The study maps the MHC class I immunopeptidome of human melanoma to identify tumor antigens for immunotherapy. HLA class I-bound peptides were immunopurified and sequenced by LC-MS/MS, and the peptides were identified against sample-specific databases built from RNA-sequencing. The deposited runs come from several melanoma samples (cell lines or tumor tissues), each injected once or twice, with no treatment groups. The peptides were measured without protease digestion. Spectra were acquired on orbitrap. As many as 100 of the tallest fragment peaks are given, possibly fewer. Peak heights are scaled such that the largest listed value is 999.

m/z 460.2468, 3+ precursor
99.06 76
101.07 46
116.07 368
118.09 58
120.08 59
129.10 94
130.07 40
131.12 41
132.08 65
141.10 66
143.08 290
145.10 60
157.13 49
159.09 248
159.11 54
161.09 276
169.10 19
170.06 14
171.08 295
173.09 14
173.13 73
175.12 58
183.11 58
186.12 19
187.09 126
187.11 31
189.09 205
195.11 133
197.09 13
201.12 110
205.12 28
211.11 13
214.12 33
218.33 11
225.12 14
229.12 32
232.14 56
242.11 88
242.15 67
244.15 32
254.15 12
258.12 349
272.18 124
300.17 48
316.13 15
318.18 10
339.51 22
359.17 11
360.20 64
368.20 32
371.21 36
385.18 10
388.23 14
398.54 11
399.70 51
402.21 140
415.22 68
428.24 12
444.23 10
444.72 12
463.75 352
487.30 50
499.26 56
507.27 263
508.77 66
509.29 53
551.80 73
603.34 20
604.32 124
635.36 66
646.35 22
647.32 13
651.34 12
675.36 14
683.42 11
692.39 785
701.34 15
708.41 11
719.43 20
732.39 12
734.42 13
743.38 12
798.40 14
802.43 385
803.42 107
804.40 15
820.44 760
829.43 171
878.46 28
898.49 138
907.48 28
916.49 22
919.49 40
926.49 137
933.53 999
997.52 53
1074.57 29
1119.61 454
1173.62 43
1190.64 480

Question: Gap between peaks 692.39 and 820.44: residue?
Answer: The match is glutamine (Q): gap 128.05, residue mass 128.06.

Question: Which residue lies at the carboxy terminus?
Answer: Residue: arginine (R).

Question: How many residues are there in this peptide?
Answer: The peptide has 12 residues.

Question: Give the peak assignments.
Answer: 175.12 is y1 +R | 232.14 is y2 +G | 360.20 is y3 +Q | 507.27 is y4 +F | 635.36 is y5 +K | 318.18 is y5^2 | 692.39 is y6 +G | 820.44 is y7 +Q | 933.53 is y8 +L | 1119.61 is y9 +W | 1190.64 is y10 +A | 646.35 is y11^2 +T | 189.09 is b2 +ST | 675.36 is y6-NH3 | 803.42 is y7-NH3 | 402.21 is y7-NH3^2 | 916.49 is y8-NH3 | 551.80 is y9-NH3^2 | 1173.62 is y10-NH3 | 171.08 is b2-H2O | 242.11 is b3-H2O | 161.09 is a2 | 145.10 is internal TA-CO | 173.09 is internal TA | 186.12 is internal GK | 242.15 is internal LQ | 258.12 is internal AW | 272.18 is internal WL-CO | 300.17 is internal WL | 359.17 is internal TAW | 371.21 is internal AWL | 499.26 is internal AWLQ | 101.07 is Imm-Q | 120.08 is Imm-F | 159.09 is Imm-W

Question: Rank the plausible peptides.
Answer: {"STAWLQGKFQGR": "confident, 99%"}